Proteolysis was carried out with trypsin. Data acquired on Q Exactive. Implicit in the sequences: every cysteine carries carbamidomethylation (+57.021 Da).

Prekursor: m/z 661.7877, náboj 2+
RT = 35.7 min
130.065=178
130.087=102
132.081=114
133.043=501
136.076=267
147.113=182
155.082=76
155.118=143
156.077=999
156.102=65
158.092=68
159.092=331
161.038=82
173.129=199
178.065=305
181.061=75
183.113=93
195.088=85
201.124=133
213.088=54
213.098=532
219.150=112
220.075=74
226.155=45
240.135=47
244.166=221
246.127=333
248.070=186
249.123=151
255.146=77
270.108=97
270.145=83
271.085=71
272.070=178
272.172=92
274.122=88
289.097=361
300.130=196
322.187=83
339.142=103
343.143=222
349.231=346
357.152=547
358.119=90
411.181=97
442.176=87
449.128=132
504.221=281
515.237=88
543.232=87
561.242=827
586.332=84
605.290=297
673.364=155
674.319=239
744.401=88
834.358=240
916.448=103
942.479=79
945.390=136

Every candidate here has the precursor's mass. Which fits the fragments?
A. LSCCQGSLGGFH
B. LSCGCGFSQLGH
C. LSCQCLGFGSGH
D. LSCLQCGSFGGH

C, that is, LSCQCLGFGSGH. Matched fragment ions of the b and y series: 3 for A, 3 for B, 8 for C and 5 for D.

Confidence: firm
Ion assignments: {"133.043": "imm(C(cam))", "156.077": "y1", "173.129": "a2", "183.113": "b2-H2O", "195.088": "y2-H2O", "201.124": "b2", "213.098": "y2", "220.075": "internal SC-CO", "246.127": "internal CL-CO", "248.070": "internal SC", "274.122": "internal CL", "289.097": "internal CQ", "300.130": "y3", "339.142": "y4-H2O", "343.143": "b3-H2O", "357.152": "y4", "449.128": "internal CQC", "504.221": "y5", "543.232": "y6-H2O", "561.242": "y6", "834.358": "y8", "945.390": "y9-NH3"}